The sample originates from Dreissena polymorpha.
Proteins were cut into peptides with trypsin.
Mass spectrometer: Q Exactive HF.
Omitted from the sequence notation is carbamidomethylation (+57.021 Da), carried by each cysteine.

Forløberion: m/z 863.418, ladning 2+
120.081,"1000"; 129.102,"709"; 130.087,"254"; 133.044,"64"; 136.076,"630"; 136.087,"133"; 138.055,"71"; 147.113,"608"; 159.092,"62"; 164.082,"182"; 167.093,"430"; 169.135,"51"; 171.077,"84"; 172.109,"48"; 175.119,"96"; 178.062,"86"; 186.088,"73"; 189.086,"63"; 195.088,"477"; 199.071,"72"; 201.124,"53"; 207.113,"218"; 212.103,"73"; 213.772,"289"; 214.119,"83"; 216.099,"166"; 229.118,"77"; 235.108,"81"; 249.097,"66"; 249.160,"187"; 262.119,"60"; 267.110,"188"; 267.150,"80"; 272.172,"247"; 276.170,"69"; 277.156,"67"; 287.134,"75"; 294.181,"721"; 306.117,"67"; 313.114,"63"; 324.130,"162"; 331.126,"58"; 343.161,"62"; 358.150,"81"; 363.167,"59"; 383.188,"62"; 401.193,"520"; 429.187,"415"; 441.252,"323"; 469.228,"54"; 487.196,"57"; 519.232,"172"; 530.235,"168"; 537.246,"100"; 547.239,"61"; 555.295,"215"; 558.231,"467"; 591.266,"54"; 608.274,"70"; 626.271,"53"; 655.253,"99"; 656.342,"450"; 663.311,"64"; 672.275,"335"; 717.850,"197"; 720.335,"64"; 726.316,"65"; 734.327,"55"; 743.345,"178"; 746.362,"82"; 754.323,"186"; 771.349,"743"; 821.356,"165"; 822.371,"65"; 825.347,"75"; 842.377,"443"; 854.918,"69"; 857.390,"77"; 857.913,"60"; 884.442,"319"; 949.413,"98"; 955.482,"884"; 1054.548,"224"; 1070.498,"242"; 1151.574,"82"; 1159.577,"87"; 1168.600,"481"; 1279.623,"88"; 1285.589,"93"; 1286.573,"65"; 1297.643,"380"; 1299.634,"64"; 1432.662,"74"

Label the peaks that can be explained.
imm F (120.08); y1-H2O (129.10); y1-NH3 (130.09); imm Y (136.08); y1 (147.11); internal GH-CO (167.09); internal GH (195.09); internal LD-CO (201.12); a2 (207.11); internal NV (214.12); internal TN (216.10); internal LD (229.12); b2 (235.11); internal HE-H2O (249.10); internal NF (262.12); internal HE (267.11); y2-H2O (276.17); y2-NH3 (277.16); y2 (294.18); internal GHE-H2O (306.12); internal DTN-H2O (313.11); internal GHE (324.13); internal DTN (331.13); internal ENV (343.16); internal YGH (358.15); internal TNF (363.17); a4 (401.19); b4 (429.19); y3 (441.25); b9-H2O++ (469.23); internal YGHE (487.20); a5 (530.24); y4 (555.30); b5 (558.23); b6-NH3 (655.25); y5 (656.34); b6 (672.28); y12++ (717.85); a7 (743.35); y13++ (746.36); b7-NH3 (754.32); b7 (771.35); b8-NH3 (825.35); b8 (842.38); p-NH3++ (854.92); y7 (884.44); b9 (955.48); y9 (1054.55); b10 (1070.50); y10-NH3 (1151.57); y10 (1168.60); y11-H2O (1279.62); b12 (1285.59); y11 (1297.64); b13 (1432.66)

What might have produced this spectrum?
AYGHENVALDTNFFK (confident)

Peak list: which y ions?
y1, y2, y3, y4, y5, y7, y9, y10, y11, y12 and y13.

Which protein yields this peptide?
EF-hand domain-containing protein (DPMN_065613, A0A9D3YSH6), residues 125 to 139.

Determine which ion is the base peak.
That peak, m/z 120.081, is imm F: the immonium ion of phenylalanine.